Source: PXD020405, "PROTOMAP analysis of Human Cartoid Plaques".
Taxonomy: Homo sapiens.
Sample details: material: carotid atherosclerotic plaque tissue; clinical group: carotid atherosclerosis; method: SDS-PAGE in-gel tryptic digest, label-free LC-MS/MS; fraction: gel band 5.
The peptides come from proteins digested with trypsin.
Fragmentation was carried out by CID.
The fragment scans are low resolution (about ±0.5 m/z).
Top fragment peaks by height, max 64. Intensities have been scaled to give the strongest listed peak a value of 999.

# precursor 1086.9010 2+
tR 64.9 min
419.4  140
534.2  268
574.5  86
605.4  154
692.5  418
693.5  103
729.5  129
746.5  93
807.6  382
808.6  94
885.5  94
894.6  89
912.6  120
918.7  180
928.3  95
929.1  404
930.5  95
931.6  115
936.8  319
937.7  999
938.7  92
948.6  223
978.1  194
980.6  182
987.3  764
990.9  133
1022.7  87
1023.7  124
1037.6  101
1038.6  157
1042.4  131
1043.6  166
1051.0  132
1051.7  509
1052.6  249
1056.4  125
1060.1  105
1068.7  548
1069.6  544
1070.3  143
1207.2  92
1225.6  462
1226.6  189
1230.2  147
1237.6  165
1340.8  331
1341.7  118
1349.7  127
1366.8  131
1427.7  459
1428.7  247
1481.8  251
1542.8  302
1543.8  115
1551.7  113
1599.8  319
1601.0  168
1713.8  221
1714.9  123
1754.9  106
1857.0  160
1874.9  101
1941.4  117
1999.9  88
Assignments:
y3	419.4
b5	574.5
y5	605.4
y6	692.5
y6 isotope	693.5
b7-NH3	729.5
b7	746.5
y7	807.6
y7 isotope	808.6
b9-H2O	930.5
b9-NH3	931.6
y8	936.8
y16^2+	937.7
b9	948.6
y17^2+	987.3
y18^2+	1043.6
y9	1051.7
y9 isotope	1052.6
y10	1225.6
y10 isotope	1226.6
b11	1237.6
y11	1340.8
y11 isotope	1341.7
b12-NH3	1349.7
b12	1366.8
y12	1427.7
y12 isotope	1428.7
b13	1481.8
y13	1542.8
y13 isotope	1543.8
b14-NH3	1551.7
y14	1599.8
y15	1713.8
y15 isotope	1714.9
b16	1754.9
Possible identities:
* SLVC(+57.02)NGDSDC(+71.04)DEDSADEDR, probability 75%
Measured neutral mass: 2171.787 Da